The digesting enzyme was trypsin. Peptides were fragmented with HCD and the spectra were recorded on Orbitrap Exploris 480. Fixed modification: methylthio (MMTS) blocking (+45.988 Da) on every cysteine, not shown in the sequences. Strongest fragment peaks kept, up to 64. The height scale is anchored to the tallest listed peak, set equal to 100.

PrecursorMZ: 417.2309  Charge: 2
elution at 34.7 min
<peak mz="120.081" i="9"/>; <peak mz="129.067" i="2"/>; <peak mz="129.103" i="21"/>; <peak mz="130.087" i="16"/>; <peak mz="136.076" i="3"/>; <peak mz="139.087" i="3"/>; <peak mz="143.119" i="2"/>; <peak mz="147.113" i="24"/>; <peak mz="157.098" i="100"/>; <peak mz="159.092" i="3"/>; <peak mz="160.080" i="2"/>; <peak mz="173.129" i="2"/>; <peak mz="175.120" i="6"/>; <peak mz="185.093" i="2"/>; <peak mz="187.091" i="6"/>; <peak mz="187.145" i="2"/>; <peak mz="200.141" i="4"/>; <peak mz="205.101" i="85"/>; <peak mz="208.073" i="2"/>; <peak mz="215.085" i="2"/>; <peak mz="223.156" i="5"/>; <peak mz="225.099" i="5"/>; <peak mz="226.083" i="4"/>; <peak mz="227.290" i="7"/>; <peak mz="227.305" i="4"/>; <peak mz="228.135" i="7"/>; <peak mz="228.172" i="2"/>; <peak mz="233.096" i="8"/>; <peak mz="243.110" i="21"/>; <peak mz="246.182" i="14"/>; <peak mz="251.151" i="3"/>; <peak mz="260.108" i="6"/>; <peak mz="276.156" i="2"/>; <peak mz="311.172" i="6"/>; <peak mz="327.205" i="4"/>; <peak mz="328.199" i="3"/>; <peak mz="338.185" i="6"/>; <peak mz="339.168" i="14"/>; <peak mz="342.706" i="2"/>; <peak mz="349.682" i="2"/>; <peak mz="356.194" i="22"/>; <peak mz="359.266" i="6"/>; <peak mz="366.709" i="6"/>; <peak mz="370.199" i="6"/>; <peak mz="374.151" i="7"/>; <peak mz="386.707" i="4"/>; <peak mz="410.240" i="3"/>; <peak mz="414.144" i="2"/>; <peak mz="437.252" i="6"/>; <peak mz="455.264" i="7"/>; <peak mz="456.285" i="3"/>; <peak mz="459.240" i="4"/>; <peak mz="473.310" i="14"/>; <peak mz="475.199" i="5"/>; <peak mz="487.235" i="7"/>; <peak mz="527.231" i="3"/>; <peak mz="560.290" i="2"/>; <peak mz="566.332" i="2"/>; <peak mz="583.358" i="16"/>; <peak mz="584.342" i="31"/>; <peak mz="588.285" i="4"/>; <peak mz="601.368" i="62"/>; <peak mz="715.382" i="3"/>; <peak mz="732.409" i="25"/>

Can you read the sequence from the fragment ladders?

In neutral form, the 2+ precursor at m/z 417.2309 has a mass of 832.447 Da.

y ions in order from the C-terminus, measured from water plus a proton (19.018):
y1 147.113: +128.095 = K
y2 246.182: +99.069 = V
y3 359.266: +113.084 = L/I
y4 473.310: +114.044 = N
y5 601.368: +128.058 = Q
y6 732.409: +131.041 = M
Delta mass, final y ion to intact peptide (MH+): 101.05 = T

From the N-terminus, the b series, with one proton (1.007) as its origin:
b2 233.096: +232.089 = a gap that fits M + T (order open)
b4 475.199: +242.103 = a gap that fits N + Q (order open)
b5 588.285: +113.086 = L/I
From the last b ion to the whole peptide (MH+ - H2O): 227.16 = a gap that fits K + V (order open)

Match = TMQNIVK, mass (calc.) = 832.448 Da. Note that the steps do not separate L from I.

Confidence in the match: high
Fragment assignments: y1-H2O+ 129.10; y1-NH3+ 130.09; y1+ 147.11; internal-NI-CO 200.14; a2+ 205.10; b2-H2O+ 215.09; internal-NI 228.14; y2-H2O+ 228.17; b2+ 233.10; internal-QN 243.11; y2+ 246.18; internal-MQ 260.11; internal-NIV 327.21; internal-QNI 356.19; y3+ 359.27; y6++ 366.71; internal-MQN 374.15; internal-QNIV 455.26; y4-NH3+ 456.29; y4+ 473.31; b4+ 475.20; internal-MQNI 487.24; a5+ 560.29; y5-NH3+ 584.34; b5+ 588.29; y5+ 601.37; y6-NH3+ 715.38; y6+ 732.41